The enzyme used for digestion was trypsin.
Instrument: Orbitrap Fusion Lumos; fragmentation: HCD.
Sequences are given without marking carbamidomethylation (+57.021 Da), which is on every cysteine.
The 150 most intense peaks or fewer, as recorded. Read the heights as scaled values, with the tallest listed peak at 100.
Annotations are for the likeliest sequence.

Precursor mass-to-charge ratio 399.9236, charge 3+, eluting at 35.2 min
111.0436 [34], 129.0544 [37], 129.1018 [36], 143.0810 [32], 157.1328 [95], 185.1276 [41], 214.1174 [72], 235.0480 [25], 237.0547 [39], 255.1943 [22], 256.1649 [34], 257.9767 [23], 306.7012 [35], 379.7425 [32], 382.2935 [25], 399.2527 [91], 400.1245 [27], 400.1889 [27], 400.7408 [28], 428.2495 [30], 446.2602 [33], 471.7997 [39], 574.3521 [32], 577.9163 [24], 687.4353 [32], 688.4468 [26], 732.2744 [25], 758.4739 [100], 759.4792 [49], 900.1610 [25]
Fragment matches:
129.1018	y1-H2O
143.0810	internal AA
157.1328	a2
185.1276	b2
214.1174	internal AAA
256.1649	b3
379.7425	y7 2+
428.2495	y4-H2O
446.2602	y4
471.7997	y9 2+
574.3521	y5
687.4353	y6
758.4739	y7
759.4792	y7 isotope
Potential peptides:
#1 IAAAIALKDLAK	very high
Modified residues: none; Calculated monoisotopic mass: 1196.7493 Da; Mass error: -0.2 ppm; Cleavages seen: 6 of 11; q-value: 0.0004; Observed mass: 1196.749 Da; Order not shown by the fragments: I1-A2, A4-I5, D9-K12